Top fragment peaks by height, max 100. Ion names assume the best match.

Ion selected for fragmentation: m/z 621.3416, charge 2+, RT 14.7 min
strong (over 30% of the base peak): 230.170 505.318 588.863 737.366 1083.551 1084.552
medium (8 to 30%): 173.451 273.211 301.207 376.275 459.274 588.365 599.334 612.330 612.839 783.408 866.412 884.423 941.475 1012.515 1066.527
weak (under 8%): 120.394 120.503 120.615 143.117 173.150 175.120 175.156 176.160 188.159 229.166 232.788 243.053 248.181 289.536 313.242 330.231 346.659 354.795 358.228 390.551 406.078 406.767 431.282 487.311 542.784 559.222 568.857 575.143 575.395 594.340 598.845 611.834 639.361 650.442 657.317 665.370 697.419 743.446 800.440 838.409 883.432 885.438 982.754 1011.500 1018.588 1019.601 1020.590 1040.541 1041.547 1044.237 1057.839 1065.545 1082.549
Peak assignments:
376.275,y1
505.318,y2
783.408,y4
941.475,y6
301.207,b1
358.228,b2
459.274,b3
737.366,b5
866.412,b6
487.311,y2-H2O
273.211,a1
330.231,a2
431.282,a3
838.409,a6
230.170,tag ion
Sequence: [TMT6plex]-AGTYDEK[TMT6plex]
How sure: 0.90
Modifications: a TMT 6/10/11-plex tag on the N-terminus and a TMT 6/10/11-plex tag on K7
Monoisotopic mass: 1240.6705 Da

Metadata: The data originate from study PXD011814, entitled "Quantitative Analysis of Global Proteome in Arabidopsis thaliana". The sample was sourced from Arabidopsis thaliana. The protease here was trypsin. Measured on Q Exactive (HCD).